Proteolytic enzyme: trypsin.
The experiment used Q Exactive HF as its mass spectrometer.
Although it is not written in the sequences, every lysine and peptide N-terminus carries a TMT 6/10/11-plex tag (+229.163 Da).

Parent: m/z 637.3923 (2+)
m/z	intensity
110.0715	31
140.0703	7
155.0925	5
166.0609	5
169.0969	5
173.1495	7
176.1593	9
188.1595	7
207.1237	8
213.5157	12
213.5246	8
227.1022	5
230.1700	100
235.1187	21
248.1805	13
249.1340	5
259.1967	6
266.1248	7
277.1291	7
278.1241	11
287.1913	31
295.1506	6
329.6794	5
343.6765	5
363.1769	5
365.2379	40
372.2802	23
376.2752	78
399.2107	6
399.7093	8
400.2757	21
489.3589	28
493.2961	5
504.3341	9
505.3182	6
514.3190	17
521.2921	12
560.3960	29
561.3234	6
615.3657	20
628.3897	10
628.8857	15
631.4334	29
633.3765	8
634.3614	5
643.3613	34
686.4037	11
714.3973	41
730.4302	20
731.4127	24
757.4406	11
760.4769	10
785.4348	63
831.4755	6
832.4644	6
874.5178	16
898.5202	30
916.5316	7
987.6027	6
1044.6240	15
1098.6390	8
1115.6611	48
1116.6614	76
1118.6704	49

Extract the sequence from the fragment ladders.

The precursor's neutral mass is 1272.770 Da, given m/z 637.3923 and charge 2+.

y series read C-terminus first; origin at water plus a proton (19.018):
y1 376.2752: +357.2574 = K(+229.16)
y2 489.3589: +113.0837 = L/I
y3 560.3960: +71.0371 = A
y4 631.4334: +71.0374 = A
y5 760.4769: +129.0435 = E
y6 874.5178: +114.0409 = N
y7 987.6027: +113.0849 = L/I
Remainder from the last y ion to MH+: 286.17 = G with the terminal +229.16

The b series goes from the N-terminus, and its starting value is a proton (1.007):
b1 287.1913: +286.1840 = G with the terminal +229.16
b2 400.2757: +113.0844 = L/I
b3 514.3190: +114.0433 = N
b4 643.3613: +129.0423 = E
b5 714.3973: +71.0360 = A
b6 785.4348: +71.0375 = A
b7 898.5202: +113.0854 = L/I
MH+ less water exceeds the last b ion by 357.25, corresponding to K(+229.16)

The peptide that matches is GLNEAAIK, with a calculated mass of 1272.781 Da. Note that the steps do not separate L from I.

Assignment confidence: 0.99
Fragment assignments:
tag ion	230.1700
y1+	376.2752
b6+	785.4348
b5+	714.3973
b4+	643.3613
b1+	287.1913
b7+	898.5202
y4+	631.4334
y3+	560.3960
y2+	489.3589
a2+	372.2802
b2+	400.2757
a4+	615.3657
b3+	514.3190
y6+	874.5178
precursor-NH3++	628.8857
a5+	686.4037
a6+	757.4406
y5+	760.4769
precursor-H2O++	628.3897
a1+	259.1967
y7+	987.6027